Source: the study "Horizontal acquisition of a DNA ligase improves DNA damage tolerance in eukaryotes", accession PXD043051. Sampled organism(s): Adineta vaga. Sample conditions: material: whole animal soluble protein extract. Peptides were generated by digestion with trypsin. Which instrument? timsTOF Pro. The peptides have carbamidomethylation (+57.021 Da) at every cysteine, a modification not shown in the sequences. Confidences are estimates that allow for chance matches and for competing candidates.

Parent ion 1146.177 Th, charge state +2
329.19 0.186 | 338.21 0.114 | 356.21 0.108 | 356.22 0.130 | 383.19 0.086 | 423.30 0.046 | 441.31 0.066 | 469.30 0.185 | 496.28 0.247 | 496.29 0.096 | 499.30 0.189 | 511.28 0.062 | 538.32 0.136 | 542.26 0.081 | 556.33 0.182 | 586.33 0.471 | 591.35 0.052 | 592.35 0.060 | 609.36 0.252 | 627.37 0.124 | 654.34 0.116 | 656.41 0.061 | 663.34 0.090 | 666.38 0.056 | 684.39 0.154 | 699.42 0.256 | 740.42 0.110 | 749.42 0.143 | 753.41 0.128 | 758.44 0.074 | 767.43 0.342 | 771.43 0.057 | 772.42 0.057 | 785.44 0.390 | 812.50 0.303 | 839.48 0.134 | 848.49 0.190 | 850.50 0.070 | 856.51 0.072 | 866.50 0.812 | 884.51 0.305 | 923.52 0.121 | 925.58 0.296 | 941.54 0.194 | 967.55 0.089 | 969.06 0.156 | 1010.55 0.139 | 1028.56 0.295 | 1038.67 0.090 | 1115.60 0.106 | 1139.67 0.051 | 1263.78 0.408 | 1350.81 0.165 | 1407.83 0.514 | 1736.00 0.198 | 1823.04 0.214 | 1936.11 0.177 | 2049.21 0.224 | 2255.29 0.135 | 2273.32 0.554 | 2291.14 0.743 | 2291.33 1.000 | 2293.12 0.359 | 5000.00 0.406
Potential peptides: {"EVILSAGTIGSPQLLLLSGIGPR": "secure"}
PTMs: none; Share of listed intensity explained: 45%
What each peak is:
m/z 329.19: y3 +GPR
m/z 499.30: y5 +GI
m/z 586.33: y6 +S
m/z 699.42: y7 +L
m/z 812.50: y8 +L
m/z 925.58: y9 +L
m/z 1038.67: y10 +L
m/z 1263.78: y12 +PQ
m/z 1350.81: y13 +S
m/z 1407.83: y14 +G
m/z 771.43: b8
m/z 884.51: b9 +I
m/z 941.54: b10 +G
m/z 1028.56: b11 +S
m/z 753.41: b8-H2O
m/z 866.50: b9-H2O
m/z 923.52: b10-H2O
m/z 1010.55: b11-H2O
m/z 856.51: a9
m/z 2291.33: precursor